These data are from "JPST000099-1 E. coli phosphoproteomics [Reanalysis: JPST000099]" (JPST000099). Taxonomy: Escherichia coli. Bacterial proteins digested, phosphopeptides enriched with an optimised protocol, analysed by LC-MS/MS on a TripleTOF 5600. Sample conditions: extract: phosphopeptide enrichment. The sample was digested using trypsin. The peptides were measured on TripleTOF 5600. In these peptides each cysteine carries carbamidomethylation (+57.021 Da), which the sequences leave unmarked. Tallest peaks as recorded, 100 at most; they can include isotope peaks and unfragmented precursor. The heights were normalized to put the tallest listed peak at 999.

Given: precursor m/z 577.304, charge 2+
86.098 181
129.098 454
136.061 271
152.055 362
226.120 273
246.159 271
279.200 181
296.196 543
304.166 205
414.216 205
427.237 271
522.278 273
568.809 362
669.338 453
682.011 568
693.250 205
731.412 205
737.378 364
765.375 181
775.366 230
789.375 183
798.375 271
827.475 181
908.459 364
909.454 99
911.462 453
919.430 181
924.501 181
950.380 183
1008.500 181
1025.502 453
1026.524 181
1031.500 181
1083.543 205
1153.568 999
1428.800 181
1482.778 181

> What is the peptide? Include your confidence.
KNIEFFEAR (confident, 99%)

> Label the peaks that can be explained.
- y2, 246.159
- y4, 522.278
- y5, 669.338
- y6, 798.375
- y7, 911.462
- y8, 1025.502
- b7, 908.459
- y8-NH3, 1008.500
- b2-NH3, 226.120
- imm L/I, 86.098

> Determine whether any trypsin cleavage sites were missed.
1 in total, after K1.

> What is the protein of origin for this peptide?
Large ribosomal subunit protein bL9 (rplI, P0A7R3), residues 42 to 50.

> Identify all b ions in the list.
b7.

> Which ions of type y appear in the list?
y2, y4, y5, y6, y7 and y8.